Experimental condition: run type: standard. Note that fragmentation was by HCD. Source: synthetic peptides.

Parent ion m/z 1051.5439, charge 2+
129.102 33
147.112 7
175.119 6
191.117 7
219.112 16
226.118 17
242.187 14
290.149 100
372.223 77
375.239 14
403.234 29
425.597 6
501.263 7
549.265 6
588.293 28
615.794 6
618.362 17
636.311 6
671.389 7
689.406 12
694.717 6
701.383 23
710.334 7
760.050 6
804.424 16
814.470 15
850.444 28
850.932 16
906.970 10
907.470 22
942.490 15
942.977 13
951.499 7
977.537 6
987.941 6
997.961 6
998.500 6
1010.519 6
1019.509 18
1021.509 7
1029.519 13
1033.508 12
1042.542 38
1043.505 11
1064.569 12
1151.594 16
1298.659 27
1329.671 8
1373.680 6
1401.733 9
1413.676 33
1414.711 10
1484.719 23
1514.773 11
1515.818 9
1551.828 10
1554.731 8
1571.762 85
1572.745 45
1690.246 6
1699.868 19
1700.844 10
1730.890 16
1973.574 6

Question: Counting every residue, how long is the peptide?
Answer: Peptide length = 19 residues.

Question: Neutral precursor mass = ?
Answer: M = (m/z − 1.00728) × 2 = 2101.073 Da.

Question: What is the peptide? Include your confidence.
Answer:
- AFALKSADFSSYLLSEPQK	very high, 99%

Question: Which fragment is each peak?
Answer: 147.112 (y1); 372.223 (y3); 501.263 (y4); 588.293 (y5); 701.383 (y6); 814.470 (y7); 977.537 (y8); 1064.569 (y9); 1151.594 (y10); 1298.659 (y11); 1413.676 (y12); 1484.719 (y13); 1571.762 (y14); 1699.868 (y15); 850.444 (y15++); 906.970 (y16++); 942.490 (y17++); 219.112 (b2); 290.149 (b3); 403.234 (b4); 618.362 (b6); 689.406 (b7); 804.424 (b8); 951.499 (b9); 1514.773 (b14); 1730.890 (b16); 129.102 (y1-H2O); 1554.731 (y14-NH3); 671.389 (b7-H2O); 1021.509 (b10-NH3); 636.311 (b12-NH3++); 191.117 (a2); 375.239 (a4); 1042.542 (prec-H2O++); 226.118 (internal PQ); 242.187 (internal LK); 907.470 (y16++ isotope)

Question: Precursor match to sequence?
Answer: By calculation the m/z is 1051.5439, which means an error of 0.0 ppm.